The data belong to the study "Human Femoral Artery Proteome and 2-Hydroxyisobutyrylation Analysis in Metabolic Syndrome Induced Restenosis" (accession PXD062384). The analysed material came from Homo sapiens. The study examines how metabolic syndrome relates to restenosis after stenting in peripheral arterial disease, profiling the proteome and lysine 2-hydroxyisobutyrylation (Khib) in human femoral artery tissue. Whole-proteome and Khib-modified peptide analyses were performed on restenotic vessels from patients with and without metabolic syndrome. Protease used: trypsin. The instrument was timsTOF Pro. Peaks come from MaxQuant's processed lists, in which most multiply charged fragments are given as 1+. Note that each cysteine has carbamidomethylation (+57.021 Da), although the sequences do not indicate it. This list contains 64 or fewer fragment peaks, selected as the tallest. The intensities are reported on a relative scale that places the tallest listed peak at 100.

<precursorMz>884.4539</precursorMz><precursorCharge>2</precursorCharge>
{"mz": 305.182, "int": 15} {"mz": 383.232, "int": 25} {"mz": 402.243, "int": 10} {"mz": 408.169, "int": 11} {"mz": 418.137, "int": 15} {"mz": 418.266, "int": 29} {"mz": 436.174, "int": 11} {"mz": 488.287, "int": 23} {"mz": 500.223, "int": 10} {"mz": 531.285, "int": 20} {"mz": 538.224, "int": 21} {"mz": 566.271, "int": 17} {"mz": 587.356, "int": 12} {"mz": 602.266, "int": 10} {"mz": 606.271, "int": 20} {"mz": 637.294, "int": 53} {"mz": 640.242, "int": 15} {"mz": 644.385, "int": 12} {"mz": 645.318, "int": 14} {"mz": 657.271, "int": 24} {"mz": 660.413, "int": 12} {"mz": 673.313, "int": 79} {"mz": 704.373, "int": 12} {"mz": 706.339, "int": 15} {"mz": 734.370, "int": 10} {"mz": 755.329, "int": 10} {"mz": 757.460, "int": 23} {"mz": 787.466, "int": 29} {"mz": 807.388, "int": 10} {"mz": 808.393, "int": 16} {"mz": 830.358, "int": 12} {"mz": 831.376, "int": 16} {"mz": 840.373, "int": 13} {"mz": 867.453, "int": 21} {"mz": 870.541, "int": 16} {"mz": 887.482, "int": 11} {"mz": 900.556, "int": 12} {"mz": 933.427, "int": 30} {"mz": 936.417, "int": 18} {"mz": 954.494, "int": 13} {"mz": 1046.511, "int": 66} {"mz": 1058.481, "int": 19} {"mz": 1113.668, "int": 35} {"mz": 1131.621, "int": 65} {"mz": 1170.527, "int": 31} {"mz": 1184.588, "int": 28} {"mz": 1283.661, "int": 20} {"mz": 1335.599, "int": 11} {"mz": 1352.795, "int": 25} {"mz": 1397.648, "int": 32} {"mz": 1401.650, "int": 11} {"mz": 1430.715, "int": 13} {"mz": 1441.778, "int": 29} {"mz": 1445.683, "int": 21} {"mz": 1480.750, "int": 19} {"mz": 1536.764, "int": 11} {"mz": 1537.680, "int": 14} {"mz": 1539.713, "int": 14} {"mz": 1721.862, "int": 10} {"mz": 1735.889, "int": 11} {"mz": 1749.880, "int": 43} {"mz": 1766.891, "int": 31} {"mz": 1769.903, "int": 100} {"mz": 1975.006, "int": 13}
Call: [+26.0157]-DQGPNVCALQQILGTK, probability 40%; or none of these, probability 60%
Neutral mass: 1766.893 Da
Fragment annotation: 305.182 y3; 418.266 y4; 787.466 y7; 900.556 y8; 1131.621 y10; 1441.778 y13; 538.224 b5; 637.294 b6